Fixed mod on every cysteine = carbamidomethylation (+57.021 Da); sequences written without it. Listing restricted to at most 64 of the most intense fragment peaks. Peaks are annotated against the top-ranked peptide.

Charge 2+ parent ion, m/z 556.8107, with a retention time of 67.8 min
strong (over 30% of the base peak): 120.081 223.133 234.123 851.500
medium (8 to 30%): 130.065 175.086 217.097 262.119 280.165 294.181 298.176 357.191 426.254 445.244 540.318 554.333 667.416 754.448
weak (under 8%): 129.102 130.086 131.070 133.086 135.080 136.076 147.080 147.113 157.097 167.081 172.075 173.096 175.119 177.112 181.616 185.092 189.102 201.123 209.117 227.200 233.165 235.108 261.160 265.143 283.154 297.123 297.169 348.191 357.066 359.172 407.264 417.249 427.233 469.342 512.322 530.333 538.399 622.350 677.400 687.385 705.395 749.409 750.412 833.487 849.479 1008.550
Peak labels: 234.123 (a2) | 851.500 (y7) | 120.081 (Imm-F) | 426.254 (y7^2) | 754.448 (y6) | 554.333 (y4) | 445.244 (int FPSI) | 262.119 (b2) | 667.416 (y5) | 280.165 (int PSI-H2O) | 294.181 (y2) | 298.176 (int PSI) | 407.264 (y3) | 185.092 (int PS) | 417.249 (y7-H2O^2) | 147.113 (y1) | 129.102 (y1-H2O) | 261.160 (int IF) | 705.395 (int PSIFLF) | 348.191 (int SIF) | 167.081 (int PS-H2O) | 130.086 (y1-NH3) | 833.487 (y7-H2O) | 201.123 (int SI) | 157.097 (int PS-CO) | 359.172 (b3) | 233.165 (int IF-CO)
Assignment: NFPSIFLFK (prob. 99%)
PTMs: none
Elemental formula: C57H81N11O12
Precursor error: +0.2 ppm
Intensity explained: 64%
Cleavages seen: 7 of 8
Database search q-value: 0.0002
Observed mass: 1111.607 Da

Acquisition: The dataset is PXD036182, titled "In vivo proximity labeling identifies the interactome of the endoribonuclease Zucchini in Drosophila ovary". Taxonomy: Drosophila melanogaster. Recorded for this sample: material: ovary; extract: streptavidin-enriched biotinylated peptides. Enzyme used for proteolysis: trypsin. The instrument in this experiment was Orbitrap Eclipse; ions were fragmented by HCD.